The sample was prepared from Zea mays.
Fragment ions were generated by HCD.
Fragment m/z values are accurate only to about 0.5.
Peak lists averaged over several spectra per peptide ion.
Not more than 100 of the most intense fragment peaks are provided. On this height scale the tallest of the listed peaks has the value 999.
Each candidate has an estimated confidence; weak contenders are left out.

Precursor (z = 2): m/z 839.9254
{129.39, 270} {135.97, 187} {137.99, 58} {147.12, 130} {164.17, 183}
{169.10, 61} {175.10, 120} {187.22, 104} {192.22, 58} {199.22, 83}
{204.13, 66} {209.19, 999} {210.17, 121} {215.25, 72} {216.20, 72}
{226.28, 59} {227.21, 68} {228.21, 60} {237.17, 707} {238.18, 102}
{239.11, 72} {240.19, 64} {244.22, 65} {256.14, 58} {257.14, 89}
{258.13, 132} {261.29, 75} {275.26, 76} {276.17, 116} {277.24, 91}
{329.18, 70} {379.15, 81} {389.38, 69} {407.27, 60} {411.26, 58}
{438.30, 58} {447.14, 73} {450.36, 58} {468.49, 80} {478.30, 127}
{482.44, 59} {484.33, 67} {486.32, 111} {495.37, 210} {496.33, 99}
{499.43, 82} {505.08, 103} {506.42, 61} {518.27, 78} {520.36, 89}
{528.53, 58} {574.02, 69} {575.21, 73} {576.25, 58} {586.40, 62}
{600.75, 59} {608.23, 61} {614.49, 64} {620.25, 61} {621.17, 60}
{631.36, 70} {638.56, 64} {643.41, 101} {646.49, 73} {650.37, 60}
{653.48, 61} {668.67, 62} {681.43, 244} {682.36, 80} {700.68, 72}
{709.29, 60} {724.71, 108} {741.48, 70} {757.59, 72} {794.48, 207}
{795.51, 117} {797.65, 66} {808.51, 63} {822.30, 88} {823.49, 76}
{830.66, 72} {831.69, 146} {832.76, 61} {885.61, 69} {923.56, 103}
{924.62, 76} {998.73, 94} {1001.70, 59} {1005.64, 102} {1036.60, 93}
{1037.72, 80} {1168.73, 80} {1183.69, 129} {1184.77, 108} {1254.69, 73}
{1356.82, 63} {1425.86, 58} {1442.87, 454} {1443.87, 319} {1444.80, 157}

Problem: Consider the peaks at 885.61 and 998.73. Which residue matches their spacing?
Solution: The spacing of 113.12 matches leucine or isoleucine (L/I), whose residue mass is 113.08.

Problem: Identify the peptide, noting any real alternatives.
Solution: HVSTAFLELGEGYQK, 0.99

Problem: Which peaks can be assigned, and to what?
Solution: 147.12 y1, 209.19 a2, 237.17 b2, 275.26 y2, 407.27 b4-H2O, 438.30 y3, 478.30 b5-H2O or y4-NH3, 495.37 y4, 496.33 b5, 643.41 b6, 681.43 y6, 682.36 y6 13C, 794.48 y7, 795.51 y7 13C, 885.61 b8, 923.56 y8, 924.62 y8 13C, 998.73 b9, 1036.60 y9, 1183.69 y10, 1254.69 y11, 1425.86 y13-NH3, 1442.87 y13, 1443.87 y13 13C

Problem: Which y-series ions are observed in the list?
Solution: y1, y2, y3, y4, y6, y7, y8, y9, y10, y11 and y13.

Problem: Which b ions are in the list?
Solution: b2, b5, b6, b8 and b9.